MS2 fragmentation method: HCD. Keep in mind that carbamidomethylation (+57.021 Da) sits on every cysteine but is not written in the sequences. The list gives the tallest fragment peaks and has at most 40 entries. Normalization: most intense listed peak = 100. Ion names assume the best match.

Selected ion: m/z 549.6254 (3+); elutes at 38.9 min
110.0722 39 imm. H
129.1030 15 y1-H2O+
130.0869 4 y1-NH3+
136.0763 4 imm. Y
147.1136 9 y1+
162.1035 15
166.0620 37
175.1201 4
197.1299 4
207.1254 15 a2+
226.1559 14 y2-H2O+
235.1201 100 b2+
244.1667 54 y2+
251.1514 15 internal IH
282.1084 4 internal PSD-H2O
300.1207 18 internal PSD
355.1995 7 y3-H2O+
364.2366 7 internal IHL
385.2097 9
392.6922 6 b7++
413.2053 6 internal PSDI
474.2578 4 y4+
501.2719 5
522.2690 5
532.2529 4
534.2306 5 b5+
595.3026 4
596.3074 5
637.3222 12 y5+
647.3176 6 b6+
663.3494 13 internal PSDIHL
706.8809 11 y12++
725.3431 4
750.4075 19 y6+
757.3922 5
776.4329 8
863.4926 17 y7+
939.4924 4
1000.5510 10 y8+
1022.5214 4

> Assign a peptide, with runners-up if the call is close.
1. PHPSDIHLLYTEPK [99%]